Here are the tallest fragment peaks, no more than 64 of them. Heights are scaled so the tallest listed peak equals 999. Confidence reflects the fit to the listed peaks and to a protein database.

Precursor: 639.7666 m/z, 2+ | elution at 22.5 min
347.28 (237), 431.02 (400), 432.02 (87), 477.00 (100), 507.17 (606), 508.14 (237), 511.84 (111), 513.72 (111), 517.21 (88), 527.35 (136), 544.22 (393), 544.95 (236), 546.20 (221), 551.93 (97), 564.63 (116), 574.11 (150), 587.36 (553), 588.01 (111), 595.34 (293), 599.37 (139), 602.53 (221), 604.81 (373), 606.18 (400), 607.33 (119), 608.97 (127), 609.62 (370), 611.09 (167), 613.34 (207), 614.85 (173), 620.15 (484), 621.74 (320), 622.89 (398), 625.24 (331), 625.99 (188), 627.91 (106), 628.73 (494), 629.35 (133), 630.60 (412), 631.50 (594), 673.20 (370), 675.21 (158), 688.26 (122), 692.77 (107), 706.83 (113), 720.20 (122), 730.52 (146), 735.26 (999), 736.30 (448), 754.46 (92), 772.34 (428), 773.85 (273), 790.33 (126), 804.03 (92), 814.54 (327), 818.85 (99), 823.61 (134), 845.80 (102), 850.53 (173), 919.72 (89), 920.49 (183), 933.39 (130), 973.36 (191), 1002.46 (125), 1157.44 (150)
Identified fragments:
507.17  y4
606.18  y5 +V
735.26  y6 +E
431.02  b4
544.22  b5 +I
673.20  b6 +E
772.34  b7 +V
630.60  precursor-H2O(2+)
432.02  b4 iso1
508.14  y4 iso1
607.33  y5 iso1
736.30  y6 iso1
ID: DDEAIEVC[+57.0215]DGR
Match confidence: secure
Modified residues: carbamidomethylation on C8
Monoisotopic mass: 1277.5194 Da
Precursor mass error: -0.6 ppm
Share of listed intensity explained: 32%
Backbone bonds with an ion: 4 of 10
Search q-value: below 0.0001
Observed mass: 1277.519 Da
Residues the ladder does not order: D1-A4, C8-R11

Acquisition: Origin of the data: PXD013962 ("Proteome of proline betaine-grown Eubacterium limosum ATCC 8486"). The sample is from Eubacterium limosum. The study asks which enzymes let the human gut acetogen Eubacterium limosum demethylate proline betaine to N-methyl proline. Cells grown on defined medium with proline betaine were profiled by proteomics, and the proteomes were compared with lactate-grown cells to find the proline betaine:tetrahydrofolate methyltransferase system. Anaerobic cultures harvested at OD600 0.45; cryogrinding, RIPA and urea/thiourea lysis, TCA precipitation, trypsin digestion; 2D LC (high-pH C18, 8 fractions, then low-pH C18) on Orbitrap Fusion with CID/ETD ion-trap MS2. The sample: strain: ATCC 8486; material: cells; medium: defined medium with 50 mM proline betaine; treatment: growth substrate proline betaine. The protease here was trypsin. Which instrument? Orbitrap Fusion. The fragment scans are low resolution (about ±0.5 m/z).